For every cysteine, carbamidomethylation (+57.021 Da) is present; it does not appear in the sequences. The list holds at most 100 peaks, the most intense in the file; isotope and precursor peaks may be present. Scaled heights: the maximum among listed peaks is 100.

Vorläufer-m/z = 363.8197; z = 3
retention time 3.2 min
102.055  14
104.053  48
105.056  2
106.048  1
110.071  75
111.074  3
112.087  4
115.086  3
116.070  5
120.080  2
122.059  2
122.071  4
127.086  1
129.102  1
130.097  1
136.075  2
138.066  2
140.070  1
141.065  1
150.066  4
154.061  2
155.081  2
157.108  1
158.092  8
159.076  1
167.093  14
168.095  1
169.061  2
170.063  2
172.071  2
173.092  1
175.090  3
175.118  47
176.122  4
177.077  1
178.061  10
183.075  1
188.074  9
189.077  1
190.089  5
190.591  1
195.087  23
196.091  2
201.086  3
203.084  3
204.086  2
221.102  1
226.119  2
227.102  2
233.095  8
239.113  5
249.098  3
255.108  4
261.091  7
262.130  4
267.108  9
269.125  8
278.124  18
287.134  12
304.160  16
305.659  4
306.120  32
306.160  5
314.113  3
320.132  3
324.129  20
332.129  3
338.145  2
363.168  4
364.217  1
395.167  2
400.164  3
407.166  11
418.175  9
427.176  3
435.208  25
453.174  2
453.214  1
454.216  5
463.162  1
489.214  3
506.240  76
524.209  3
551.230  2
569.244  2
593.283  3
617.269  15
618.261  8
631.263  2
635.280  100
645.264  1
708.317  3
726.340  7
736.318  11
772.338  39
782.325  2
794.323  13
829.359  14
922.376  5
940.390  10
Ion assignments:
| m/z | ion |
|---|---|
| 175.12 | y1 +R |
| 304.16 | y2 +E |
| 506.24 | y4 +AM |
| 635.28 | y5 +E |
| 772.34 | y6 +H |
| 829.36 | y7 +G |
| 261.09 | b2 +ME |
| 157.11 | y1-H2O |
| 158.09 | y1-NH3 |
| 287.13 | y2-NH3 |
| 418.18 | y3-NH3 |
| 489.21 | y4-NH3 |
| 617.27 | y5-H2O |
| 940.39 | y8-H2O |
| 233.10 | a2 |
| 167.09 | internal-GH-CO |
| 173.09 | internal-EA-CO |
| 175.09 | internal-AM-CO |
| 183.08 | internal-EA-H2O |
| 195.09 | internal-GH |
| 201.09 | internal-EA |
| 203.08 | internal-AM |
| 239.11 | internal-HE-CO |
| 249.10 | internal-HE-H2O |
| 267.11 | internal-HE |
| 306.12 | internal-EGH-H2O |
| 314.11 | internal-EAM-H2O |
| 320.13 | internal-HEA-H2O |
| 324.13 | internal-EGH |
| 332.13 | internal-EAM |
| 338.15 | internal-HEA |
| 395.17 | internal-GHEA |
| 453.17 | internal-EGHE |
| 102.06 | immonium E |
| 104.05 | immonium M |
| 110.07 | immonium H |
| 112.09 | immonium R-NH3 |
| 105.06 | immonium M M+1 |
| 111.07 | immonium H M+1 |
| 168.10 | internal-GH-CO M+1 |
| 176.12 | y1 M+1 |
| 196.09 | internal-GH M+1 |
What it could be:
  MEGHEAMER (99%)
PTMs: none; Molecular formula: C42H68N14O16S2; Monoisotopic mass: 1088.4379 Da; Error: -0.6 ppm; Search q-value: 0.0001; Measured neutral mass: 1088.437 Da

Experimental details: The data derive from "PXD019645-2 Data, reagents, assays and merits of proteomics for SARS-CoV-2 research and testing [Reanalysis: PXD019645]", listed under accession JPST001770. Peptides were generated by digestion with trypsin. Acquisition instrument: Orbitrap Fusion Lumos.